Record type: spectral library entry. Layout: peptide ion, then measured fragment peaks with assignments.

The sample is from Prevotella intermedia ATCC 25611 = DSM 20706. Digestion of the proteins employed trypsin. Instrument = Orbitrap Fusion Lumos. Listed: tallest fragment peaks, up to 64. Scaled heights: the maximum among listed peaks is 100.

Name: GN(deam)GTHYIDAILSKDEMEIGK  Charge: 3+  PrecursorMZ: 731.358
129.102 56 y1-H2O
130.086 12 y1-NH3
136.075 24 Y immonium
147.112 27 y1
178.246 16
186.123 12 y2-H2O
197.128 21
204.134 64 y2
214.154 34
216.134 13 internal SK
218.149 15
224.139 10
242.149 29
317.218 25 y3
342.111 12
355.234 16
381.213 13
446.262 10 y4
465.699 13 b9(2+)
468.183 10 b5
475.237 12 y8(2+)
510.254 10
518.752 32 y9(2+)
532.213 10
575.294 18 y10(2+)
577.300 16 y5
621.317 17
624.297 24
631.247 11 b6
633.257 15
674.005 12 y18(3+)
704.326 9
706.343 13 y6
718.386 17
720.286 15
723.367 35
725.362 11
725.684 17 prec-NH3(3+)
743.857 9 b14(2+)
744.331 15 b7
781.850 11
815.356 11
821.371 55 y7
822.435 30
833.372 21
836.859 11
859.357 24 b8
862.940 18 y15(2+)
868.358 10
902.402 9 a9
912.388 10 b9-H2O
930.395 100 b9
933.464 15
949.464 24 y8
1025.467 13 b10-H2O
1036.496 73 y9
1043.478 84 b10
1113.553 11
1139.536 15 b11-NH3
1149.578 44 y10
1156.557 34 b11
1225.582 9 b12-H2O
1226.579 12 b12-H2O M+1
1244.607 10
Reliability: 0.95